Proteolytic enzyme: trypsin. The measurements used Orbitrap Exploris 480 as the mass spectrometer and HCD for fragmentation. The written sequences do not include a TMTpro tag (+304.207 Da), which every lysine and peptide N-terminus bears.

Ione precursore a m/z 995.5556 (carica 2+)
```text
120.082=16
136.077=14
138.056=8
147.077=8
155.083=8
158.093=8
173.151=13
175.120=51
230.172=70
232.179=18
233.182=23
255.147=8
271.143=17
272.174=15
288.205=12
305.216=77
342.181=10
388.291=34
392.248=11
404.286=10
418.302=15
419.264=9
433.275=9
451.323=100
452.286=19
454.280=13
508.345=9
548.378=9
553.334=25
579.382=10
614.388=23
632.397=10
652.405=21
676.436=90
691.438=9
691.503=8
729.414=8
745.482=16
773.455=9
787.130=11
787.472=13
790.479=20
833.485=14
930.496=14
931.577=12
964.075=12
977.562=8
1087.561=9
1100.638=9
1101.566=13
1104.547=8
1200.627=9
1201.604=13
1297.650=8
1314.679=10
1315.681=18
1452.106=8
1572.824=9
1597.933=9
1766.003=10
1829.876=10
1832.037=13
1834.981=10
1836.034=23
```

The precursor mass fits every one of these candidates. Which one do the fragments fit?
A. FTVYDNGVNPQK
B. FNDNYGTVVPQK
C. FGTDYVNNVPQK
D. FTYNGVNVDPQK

Answer: A
For the b and y ions, the match counts are 11 for A, 5 for B, 6 for C and 6 for D.

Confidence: 99%
Ions assigned: y1 at 451.323 | y2 at 579.382 | y3 at 676.436 | y4 at 790.479 | b1 at 452.286 | b2 at 553.334 | b3 at 652.405 | b5 at 930.496 | b7 at 1101.566 | b8 at 1200.627 | b9 at 1314.679 | y4-NH3 at 773.455 | b9-NH3 at 1297.650 | internal-NGV at 271.143 | F immonium at 120.082 | Y immonium at 136.077 | tag ion at 305.216